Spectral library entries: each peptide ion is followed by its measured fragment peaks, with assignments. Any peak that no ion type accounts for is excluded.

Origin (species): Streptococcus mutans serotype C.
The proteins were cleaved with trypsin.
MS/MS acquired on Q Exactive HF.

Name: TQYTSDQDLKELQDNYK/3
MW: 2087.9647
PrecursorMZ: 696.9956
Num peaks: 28
147.113 25 y1
202.119 8 a2
212.102 8 b2-H2O
230.113 100 b2
237.123 27 internal YT-CO
244.093 13 internal DQ
247.108 8 internal YT-H2O
265.119 7 internal YT
304.116 7 internal TSD
310.176 24 y2
424.218 32 y3
446.151 8 internal SDQD
539.244 24 y4
575.816 7 y9++
650.283 8 y5-NH3
667.304 12 y5
688.842 10 y11-NH3++
780.384 42 y6
798.376 24 y13++
848.899 25 y14++
891.416 20 y7-H2O
909.432 52 y7
930.429 26 y15++
930.938 50 y15++ isotope
1037.525 37 y8
1150.597 32 y9
1265.629 21 y10
1595.755 9 y13
Estimated confidence: 99%